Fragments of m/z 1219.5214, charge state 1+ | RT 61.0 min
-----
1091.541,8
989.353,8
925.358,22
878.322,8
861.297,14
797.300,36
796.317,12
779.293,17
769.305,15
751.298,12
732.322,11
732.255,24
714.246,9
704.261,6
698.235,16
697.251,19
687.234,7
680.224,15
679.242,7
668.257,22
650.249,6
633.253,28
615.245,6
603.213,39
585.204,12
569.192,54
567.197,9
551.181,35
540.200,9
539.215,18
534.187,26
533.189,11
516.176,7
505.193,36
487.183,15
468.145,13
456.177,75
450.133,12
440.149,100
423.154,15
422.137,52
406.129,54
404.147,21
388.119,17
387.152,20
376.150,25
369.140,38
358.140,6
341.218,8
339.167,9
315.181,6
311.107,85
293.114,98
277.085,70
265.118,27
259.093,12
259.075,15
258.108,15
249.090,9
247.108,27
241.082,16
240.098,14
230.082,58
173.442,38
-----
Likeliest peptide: YEYM(ox)EEQVI (firm)
Formula: C54H78N10O20S
Mass error: +2.2 ppm
Matched intensity: 27%
Organism: Homo sapiens
Identified fragments:
265.118: a2+
293.114: b2+
341.218: y3-H2O+
456.177: b3+
539.215: b4-CH4SO+
585.204: b4-H2O+
603.213: b4+
668.257: b5-CH4SO+
704.261: a5+
714.246: b5-H2O+
732.255: b5+
797.300: b6-CH4SO+
861.297: b6+
925.358: b7-CH4SO+
989.353: b7+

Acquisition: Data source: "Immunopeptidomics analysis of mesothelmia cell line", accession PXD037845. The analysed material came from Homo sapiens. Was there a digestion step? No, the peptides were measured without protease treatment. Data acquired on Orbitrap Fusion.